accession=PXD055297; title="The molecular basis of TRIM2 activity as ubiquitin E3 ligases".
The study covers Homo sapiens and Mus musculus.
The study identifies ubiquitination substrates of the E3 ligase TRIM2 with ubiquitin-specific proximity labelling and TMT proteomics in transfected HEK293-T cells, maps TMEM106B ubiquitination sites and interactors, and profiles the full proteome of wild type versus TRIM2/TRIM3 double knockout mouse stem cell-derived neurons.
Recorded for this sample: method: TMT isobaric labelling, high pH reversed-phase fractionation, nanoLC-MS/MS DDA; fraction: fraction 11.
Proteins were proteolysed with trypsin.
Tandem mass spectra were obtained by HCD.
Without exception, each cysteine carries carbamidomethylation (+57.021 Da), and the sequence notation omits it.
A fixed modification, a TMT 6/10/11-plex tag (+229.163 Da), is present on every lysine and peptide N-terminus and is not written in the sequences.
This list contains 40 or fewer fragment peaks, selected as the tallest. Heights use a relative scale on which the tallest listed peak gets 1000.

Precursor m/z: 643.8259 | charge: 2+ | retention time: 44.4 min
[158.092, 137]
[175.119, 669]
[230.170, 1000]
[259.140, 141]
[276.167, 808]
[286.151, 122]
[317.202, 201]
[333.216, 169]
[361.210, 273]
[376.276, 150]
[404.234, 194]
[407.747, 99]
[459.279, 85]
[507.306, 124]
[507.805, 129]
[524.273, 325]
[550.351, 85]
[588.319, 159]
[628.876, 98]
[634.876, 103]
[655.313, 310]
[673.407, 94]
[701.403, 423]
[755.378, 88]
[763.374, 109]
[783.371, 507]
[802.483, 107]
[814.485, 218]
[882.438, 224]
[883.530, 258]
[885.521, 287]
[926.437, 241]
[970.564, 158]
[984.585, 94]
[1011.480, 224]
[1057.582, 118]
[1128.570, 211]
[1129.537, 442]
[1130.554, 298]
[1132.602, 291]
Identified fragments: 175.12 is y1 +R | 276.17 is y2 +T | 763.37 is y6 | 926.44 is y7 +Y | 361.21 is b1 +M | 524.27 is b2 +Y | 655.31 is b3 +M | 783.37 is b4 +Q | 882.44 is b5 +V | 1011.48 is b6 +E | 158.09 is y1-NH3 | 259.14 is y2-NH3 | 333.22 is a1 | 755.38 is a4 | 230.17 is intact tag
Peptide call: MYMQVETR
Posterior probability: 99%
Formula: C52[13C]4H92N13[15N]O16S2 | Monoisotopic mass: 1285.6362 Da | Mass error: +0.8 ppm | Protein's organism: Mus musculus | Precursor neutral mass: 1285.637 Da | Order not shown by the fragments: none